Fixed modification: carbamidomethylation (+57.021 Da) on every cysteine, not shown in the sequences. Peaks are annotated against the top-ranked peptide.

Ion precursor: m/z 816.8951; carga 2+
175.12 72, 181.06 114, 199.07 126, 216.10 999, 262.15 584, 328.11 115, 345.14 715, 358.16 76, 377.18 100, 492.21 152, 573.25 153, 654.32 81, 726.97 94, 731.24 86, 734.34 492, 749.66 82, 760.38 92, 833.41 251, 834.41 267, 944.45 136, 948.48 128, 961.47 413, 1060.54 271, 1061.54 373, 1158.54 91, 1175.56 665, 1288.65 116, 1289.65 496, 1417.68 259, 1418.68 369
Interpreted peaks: y1 = 175.12, y2 = 262.15, y3 = 377.18, y4 = 492.21, y5 = 734.34, y6 = 833.41, y7 = 961.47, y8 = 1060.54, y9 = 1175.56, y10 = 1288.65, b2 = 216.10, b3 = 345.14, b5 = 573.25, y7-NH3 = 944.45, y9-NH3 = 1158.54, b2-NH3 = 199.07, b3-NH3 = 328.11, int. ELD = 358.16, y6 iso1 = 834.41
First choice: SQELDVQVK[GG]DDSR
Certainty: secure
Molecular formula: C65H109N21O28; Calculated mass: 1631.7751 Da; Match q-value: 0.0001; Source protein: Extended synaptotagmin-1 (Esyt1, Q3U7R1); Residues: 528-540; Species: Mus musculus

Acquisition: Organism(s): Mus musculus. The study profiles protein ubiquitination in mouse macrophages polarized by different stimuli. Macrophages treated with PBS (control), LPS (pro-inflammatory) or IL-4 (alternative stimulation) were subjected to ubiquitin-remnant (K-ε-GG) peptide enrichment and label-free LC-MS/MS, one run per condition. Sample details: material: macrophages; treatment: interleukin-4; extract: K-ε-GG ubiquitin remnant peptide enrichment. Digestion protease: trypsin. Fragment spectra were generated by HCD and measured on Q Exactive.